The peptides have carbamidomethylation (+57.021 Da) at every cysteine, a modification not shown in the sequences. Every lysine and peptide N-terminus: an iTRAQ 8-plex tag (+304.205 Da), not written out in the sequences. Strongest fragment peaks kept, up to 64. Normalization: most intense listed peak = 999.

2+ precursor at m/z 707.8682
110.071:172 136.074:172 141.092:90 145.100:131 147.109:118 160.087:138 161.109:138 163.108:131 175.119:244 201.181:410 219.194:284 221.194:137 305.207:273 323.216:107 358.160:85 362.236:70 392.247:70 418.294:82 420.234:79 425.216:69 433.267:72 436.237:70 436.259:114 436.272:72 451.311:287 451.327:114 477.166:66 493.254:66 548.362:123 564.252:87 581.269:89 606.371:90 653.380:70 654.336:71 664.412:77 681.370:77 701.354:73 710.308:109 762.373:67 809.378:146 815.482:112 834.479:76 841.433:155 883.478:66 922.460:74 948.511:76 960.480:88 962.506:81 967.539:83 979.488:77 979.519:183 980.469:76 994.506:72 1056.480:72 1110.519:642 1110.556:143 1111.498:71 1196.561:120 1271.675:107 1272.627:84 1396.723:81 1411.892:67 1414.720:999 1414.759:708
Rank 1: MGIVENYER
ID confidence: 90%
Could also be: n/a
Mods: only the fixed ones
Calculated monoisotopic mass: 1413.7229 Da
Mass error: -0.7 ppm
Backbone bonds with an ion: 7 of 8
Order not fixed by the main ion series: Y7-E8
Explained peaks: 175.119 is y1 | 136.074 is imm(Y) | 809.378 is y6 | 436.259 is b1 | 710.308 is y5 | 581.269 is y4 | 979.488 is y8 | 834.479 is b5 | 948.511 is b6 | 922.460 is y7

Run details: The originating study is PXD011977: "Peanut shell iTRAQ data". This sample is of Arachis hypogaea origin. The sample: run type: fraction series; material: shell; extract: high-pH reversed-phase peptide fraction; itraq channels: mixed treatment conditions. Protein digestion was performed with trypsin. The instrument was TripleTOF 5600.